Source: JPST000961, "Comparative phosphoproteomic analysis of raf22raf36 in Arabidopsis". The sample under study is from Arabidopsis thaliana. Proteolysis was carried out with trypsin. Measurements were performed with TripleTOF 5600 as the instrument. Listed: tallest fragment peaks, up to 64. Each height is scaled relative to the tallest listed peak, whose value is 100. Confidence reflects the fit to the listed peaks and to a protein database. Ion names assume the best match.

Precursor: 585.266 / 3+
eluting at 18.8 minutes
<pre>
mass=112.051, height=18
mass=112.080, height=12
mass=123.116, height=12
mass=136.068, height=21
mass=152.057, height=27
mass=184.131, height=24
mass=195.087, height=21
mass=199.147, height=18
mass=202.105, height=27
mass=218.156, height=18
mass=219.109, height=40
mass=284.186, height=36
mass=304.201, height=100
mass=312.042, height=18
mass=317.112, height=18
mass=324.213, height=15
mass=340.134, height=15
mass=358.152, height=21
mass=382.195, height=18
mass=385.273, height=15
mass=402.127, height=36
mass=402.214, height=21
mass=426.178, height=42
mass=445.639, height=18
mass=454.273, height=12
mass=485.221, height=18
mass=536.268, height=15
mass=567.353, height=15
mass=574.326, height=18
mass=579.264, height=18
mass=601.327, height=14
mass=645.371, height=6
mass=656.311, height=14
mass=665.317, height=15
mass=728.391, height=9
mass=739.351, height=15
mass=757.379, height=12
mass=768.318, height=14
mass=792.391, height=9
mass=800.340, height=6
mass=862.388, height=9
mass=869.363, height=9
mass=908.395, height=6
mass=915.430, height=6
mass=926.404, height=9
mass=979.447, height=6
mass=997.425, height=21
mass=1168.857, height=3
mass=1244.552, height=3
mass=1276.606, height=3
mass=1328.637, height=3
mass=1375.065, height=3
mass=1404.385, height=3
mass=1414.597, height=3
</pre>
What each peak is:
536.268,y4
665.317,y5 +E
768.318,y6 +C
869.363,y7 +T
926.404,y8 +G
997.425,y9 +A
195.087,b2 +GH
358.152,b3 +Y
656.311,b6 +LNA
426.178,y7-H2O++
862.388,y8-CH4SO
908.395,y8-H2O
340.134,b3-H2O
739.351,b7-H2O
485.221,b10-NH3++
579.264,precursor-H2O+++
Interpretation: GHYLNATAGTCEEM[Oxidation]IK (0.50); or GHYLNATAGTCEEM[Oxidation]LK (0.50)
Mass alone cannot separate the I and L versions.
Observed mass: 1752.776 Da